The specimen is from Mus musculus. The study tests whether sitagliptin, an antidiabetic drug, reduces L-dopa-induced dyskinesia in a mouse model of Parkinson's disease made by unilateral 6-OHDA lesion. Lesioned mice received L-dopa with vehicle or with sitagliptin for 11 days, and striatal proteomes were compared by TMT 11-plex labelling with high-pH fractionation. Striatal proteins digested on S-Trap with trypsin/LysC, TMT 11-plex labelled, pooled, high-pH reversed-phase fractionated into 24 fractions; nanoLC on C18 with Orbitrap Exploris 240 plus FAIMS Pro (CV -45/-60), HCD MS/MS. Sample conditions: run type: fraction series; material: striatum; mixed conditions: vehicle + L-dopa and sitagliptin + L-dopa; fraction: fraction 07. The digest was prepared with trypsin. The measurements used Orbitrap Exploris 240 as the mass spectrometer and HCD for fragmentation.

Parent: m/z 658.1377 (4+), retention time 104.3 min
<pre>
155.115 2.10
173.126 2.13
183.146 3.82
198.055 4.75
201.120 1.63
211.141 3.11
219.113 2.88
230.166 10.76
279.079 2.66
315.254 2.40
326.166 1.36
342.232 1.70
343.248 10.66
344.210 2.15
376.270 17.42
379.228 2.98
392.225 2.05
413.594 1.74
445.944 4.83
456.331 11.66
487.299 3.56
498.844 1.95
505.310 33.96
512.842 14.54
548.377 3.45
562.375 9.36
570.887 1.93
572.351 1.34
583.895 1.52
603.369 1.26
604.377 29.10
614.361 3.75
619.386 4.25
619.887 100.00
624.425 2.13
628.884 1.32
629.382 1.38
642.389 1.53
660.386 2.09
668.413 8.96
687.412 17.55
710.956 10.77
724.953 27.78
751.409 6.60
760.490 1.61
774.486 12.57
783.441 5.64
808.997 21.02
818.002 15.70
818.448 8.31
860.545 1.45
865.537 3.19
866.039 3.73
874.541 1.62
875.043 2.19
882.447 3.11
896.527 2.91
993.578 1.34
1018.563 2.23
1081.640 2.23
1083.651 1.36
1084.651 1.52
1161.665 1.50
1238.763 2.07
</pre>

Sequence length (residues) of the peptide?
17 residues.

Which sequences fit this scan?
(tmt)-ILPNK(tmt)VDPLVSLMM(ox)VEK(tmt), 95%

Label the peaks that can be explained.
  173.13 internal SL-CO
  183.15 internal LP-CO
  201.12 internal SL
  211.14 internal LP
  230.17 intact tag
  279.08 internal MM(ox)
  315.25 a1
  326.17 internal DPL
  343.25 b1
  376.27 y1
  456.33 b2
  487.30 y2-H2O
  505.31 y2
  512.84 b5 2+
  562.38 b6 2+
  572.35 internal K(tmt)VD
  604.38 y3
  619.89 b7 2+
  668.41 b8 2+
  687.41 y4-CH4SO
  724.95 b9 2+
  751.41 y4
  774.49 b10 2+
  783.44 internal PNK(tmt)VD
  809.00 b11-H2O 2+
  818.00 b11 2+
  818.45 y5-CH4SO
  865.54 b12-H2O 2+
  866.04 b12-H2O 2+ isotope
  874.54 b12 2+
  875.04 b12 2+ isotope
  882.45 y5
  1018.56 y7-CH4SO
  1238.76 b7